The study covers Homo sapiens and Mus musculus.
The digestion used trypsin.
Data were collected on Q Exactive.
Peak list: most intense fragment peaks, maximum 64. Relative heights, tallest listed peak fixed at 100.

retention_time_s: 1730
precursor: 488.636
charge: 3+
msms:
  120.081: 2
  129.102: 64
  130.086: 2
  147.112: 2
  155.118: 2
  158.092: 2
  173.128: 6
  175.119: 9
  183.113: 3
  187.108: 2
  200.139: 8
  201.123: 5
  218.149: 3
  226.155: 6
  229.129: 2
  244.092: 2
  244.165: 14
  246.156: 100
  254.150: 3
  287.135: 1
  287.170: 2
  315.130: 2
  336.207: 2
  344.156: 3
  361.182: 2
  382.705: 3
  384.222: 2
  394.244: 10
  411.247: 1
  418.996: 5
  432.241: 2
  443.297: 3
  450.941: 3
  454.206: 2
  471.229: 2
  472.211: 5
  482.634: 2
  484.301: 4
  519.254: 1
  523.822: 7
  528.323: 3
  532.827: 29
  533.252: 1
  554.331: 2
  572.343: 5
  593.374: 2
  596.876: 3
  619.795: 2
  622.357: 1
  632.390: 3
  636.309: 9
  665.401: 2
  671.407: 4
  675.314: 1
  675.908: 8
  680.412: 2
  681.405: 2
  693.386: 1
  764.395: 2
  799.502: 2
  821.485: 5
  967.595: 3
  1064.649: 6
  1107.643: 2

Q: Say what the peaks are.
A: {"147.112": "y1", "244.165": "y2", "443.297": "y4", "572.343": "y5", "671.407": "y6", "336.207": "y6 2+", "799.502": "y7", "967.595": "y9", "484.301": "y9 2+", "1064.649": "y10", "532.827": "y10 2+", "596.876": "y11 2+", "632.390": "y12 2+", "675.908": "y13 2+", "450.941": "y13 3+", "201.123": "b2", "665.401": "b7", "129.102": "y1-H2O", "130.086": "y1-NH3", "226.155": "y2-H2O", "554.331": "y5-H2O", "523.822": "y10-H2O 2+", "183.113": "b2-H2O", "254.150": "b3-H2O", "173.128": "a2", "482.634": "p-H2O 3+", "287.170": "internal SAK", "384.222": "internal SAKP", "394.244": "internal AKPP", "622.357": "internal PPAKVE"}

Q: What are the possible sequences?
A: LSAKPPAKVEAKPK [99%]